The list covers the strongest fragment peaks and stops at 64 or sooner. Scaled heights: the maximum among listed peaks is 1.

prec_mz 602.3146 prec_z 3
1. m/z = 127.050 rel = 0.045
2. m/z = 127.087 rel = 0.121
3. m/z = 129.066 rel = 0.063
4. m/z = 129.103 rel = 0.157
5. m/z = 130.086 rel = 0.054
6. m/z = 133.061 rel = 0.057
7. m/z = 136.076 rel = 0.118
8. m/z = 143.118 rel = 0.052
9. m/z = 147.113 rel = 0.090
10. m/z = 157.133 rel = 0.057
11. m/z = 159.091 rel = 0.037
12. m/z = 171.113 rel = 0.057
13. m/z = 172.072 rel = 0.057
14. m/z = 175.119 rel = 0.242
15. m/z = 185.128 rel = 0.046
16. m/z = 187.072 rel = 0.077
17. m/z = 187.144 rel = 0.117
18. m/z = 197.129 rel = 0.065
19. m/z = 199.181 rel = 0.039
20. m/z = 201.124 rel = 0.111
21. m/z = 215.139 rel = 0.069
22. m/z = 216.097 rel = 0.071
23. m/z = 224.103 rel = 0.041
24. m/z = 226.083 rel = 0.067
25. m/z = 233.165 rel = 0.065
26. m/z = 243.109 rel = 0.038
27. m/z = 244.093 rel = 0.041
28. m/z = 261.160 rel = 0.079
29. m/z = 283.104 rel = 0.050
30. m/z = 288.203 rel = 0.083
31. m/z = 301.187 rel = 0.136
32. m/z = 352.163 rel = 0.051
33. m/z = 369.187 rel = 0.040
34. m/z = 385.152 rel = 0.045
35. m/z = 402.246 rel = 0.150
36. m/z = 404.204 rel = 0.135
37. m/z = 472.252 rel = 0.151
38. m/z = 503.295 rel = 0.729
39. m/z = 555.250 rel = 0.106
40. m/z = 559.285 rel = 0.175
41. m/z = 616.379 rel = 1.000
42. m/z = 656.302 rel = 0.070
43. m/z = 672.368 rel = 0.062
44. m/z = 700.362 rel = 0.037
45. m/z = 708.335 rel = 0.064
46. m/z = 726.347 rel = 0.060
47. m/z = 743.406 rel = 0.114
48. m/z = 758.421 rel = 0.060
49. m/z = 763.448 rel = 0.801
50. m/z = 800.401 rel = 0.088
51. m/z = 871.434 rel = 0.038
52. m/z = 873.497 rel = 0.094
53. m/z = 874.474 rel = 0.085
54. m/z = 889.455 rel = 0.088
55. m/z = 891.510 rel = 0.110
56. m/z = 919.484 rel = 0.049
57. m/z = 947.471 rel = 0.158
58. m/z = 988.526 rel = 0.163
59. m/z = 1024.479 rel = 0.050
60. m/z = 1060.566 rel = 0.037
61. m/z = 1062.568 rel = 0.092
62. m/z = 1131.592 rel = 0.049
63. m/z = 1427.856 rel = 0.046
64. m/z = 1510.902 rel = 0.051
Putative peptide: GASK(+43.01)GEGLGNQFLTNIR (moderate, 70%) / (+43.01)-GASKGEGLGNQFLTNIR (very weak, 15%)
Observed mass: 1803.922 Da
Peaks accounted for, taking the likeliest candidate: 616.38 = y5 | 763.45 = y6 | 503.30 = y4 | 175.12 = y1 | 988.53 = y8-NH3 | 402.25 = y3 | 187.14 = LT-CO internal | 891.51 = y7 | 555.25 = b6-H2O | 873.50 = y7-H2O | 1062.57 = y9 | 800.40 = b9 | 874.47 = y16^2 | 288.20 = y2 | 261.16 = FL internal | 187.07 = GE internal | 216.10 = b3 | 215.14 = LT internal | 226.08 = GEG-H2O internal | 197.13 = LT-H2O internal | 233.17 = FL-CO internal | 129.07 = b2 | 672.37 = y12-H2O^2 | 726.35 = b8-NH3 | 172.07 = GN internal | 171.11 = GL internal | 143.12 = GL-CO internal | 1024.48 = b11-H2O | 244.09 = GEG internal | 369.19 = b4-H2O | 243.11 = NQ internal

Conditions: The sample was prepared from Enterobacter cloacae. The sample was digested using trypsin. Spectra were acquired on Q Exactive Plus. Where isotope peaks gave a fragment's charge, it was converted to its singly charged m/z.